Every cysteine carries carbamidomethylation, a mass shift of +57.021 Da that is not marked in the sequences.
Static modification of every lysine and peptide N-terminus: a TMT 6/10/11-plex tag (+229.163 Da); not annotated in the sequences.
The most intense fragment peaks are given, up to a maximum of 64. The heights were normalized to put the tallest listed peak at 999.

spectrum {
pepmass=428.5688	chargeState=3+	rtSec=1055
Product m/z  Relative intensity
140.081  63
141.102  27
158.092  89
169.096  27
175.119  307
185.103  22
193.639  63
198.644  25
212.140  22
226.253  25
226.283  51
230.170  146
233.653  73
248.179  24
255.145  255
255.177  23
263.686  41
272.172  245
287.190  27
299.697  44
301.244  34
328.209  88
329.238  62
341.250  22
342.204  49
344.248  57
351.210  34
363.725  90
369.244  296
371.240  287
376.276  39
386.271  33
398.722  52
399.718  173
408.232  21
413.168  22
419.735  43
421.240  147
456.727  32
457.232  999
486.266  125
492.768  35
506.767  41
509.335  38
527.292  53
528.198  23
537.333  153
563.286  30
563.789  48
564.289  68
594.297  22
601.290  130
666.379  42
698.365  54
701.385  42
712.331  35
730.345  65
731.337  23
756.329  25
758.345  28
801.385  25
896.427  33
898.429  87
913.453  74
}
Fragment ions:
175.119 → y1
272.172 → y2
371.240 → y3
486.266 → y4
601.290 → y5
898.429 → y8
386.271 → b1
193.639 → b1++
342.204 → b4++
399.718 → b5++
913.453 → b6
457.232 → b6++
506.767 → b7++
158.092 → y1-NH3
255.145 → y2-NH3
712.331 → y6-H2O
233.653 → b2-NH3++
537.333 → b3-NH3
666.379 → b4-NH3
896.427 → b6-NH3
141.102 → int PA-CO
169.096 → int PA
413.168 → int PAED
230.170 → intact tag
Best hit: RPAEDDVPR
Chance of being right: 99%
Mods: only the fixed ones; Error: +1.0 ppm; Share of listed intensity explained: 64%; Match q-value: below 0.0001; Protein match: Transcription elongation factor A protein-like 4 (TCEAL4, Q96EI5); Measured neutral mass: 1282.685 Da

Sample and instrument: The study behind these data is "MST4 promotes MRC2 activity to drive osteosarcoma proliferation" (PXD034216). Taxonomy: Homo sapiens. Enzyme used for proteolysis: trypsin. Acquired on Orbitrap Fusion with HCD.